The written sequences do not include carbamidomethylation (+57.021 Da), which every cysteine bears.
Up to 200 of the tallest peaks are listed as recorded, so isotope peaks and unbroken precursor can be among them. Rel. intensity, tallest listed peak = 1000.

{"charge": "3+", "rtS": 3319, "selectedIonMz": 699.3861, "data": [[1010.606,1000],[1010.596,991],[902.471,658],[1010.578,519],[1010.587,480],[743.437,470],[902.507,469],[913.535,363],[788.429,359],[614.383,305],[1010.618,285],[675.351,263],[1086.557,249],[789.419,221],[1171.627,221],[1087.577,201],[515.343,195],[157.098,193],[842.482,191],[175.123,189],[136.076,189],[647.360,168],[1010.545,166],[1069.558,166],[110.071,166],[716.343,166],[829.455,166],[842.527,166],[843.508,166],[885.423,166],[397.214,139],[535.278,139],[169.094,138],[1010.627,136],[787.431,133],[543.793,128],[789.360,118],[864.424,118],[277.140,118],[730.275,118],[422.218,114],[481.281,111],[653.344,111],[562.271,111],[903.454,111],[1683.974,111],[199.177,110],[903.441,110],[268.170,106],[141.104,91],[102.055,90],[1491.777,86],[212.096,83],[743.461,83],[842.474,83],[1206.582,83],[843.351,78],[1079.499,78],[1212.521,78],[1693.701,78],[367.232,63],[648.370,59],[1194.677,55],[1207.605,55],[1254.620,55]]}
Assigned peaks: 614.38 [y5], 743.44 [y6], 913.54 [y8], 1010.60 [y9], 1194.68 [y11], 422.22 [b4], 675.35 [b7], 788.43 [b8], 902.47 [b9], 1086.56 [b11], 543.79 [b11^2+], 829.46 [y16-NH3^2+], 1069.56 [b11-NH3], 535.28 [b11-NH3^2+], 647.36 [a7], 367.23 [int. PGVL], 102.06 [immonium E], 110.07 [immonium H]
Peptide: IGNHPGVLNPSPAVEVLQVR (fairly high)
Monoisotopic mass: 2095.1538 Da
Explained intensity: 38%
Backbone bonds with an ion: 8 of 19
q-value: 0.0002
Measured neutral mass: 2095.136 Da
Residues whose order the peaks leave open: I1-H4, P5-V7, P10-S11, A13-V14, V16-R20

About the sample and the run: The study's record names Pan troglodytes and Pongo pygmaeus. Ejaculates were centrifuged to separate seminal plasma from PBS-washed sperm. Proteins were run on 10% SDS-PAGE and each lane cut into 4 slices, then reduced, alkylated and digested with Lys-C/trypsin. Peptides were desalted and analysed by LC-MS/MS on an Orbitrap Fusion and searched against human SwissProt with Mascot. Sample conditions: material: sperm cells. The peptides result from digestion with trypsin. These spectra were measured on Orbitrap Fusion.